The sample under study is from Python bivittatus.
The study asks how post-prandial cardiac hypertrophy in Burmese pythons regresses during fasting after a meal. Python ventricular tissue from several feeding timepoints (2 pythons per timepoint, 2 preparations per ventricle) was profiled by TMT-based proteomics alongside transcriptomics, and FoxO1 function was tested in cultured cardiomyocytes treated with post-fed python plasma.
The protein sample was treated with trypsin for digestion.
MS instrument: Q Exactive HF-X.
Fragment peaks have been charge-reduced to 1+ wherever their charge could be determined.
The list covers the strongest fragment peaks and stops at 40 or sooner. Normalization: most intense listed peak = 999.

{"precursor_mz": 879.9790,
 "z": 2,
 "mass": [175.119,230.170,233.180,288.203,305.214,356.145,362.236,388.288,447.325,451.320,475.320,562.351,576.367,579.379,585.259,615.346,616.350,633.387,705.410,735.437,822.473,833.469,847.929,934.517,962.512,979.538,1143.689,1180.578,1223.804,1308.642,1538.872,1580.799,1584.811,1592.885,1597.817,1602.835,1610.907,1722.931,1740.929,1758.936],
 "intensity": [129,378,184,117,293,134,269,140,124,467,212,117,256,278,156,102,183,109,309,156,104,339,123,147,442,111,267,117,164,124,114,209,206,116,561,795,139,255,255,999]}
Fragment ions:
  305.214 intact tag
  362.236 b1
  447.325 a2
  451.320 y1
  475.320 b2
  562.351 y2-NH3
  576.367 b3
  579.379 y2
  705.410 b4
  833.469 b5
  934.517 a6
  962.512 b6
  1180.578 b7
  1308.642 b8
Plausible peptides:
1) (tmtpro)-GLTEQEW(diox)QK(tmtpro): 0.90
Modified residues: a TMTpro tag on the N-terminus, dioxidation on W7 and a TMTpro tag on K9; Elemental formula: C65[13C]14H125N15[15N]4O25; Calculated monoisotopic mass: 1757.9445 Da; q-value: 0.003; Source protein: Myoglobin (MB, A0A9F2N9H4); Protein positions: 2-10; Protein's organism: Python bivittatus; Measured neutral mass: 1757.943 Da; Stretches of unproven order: none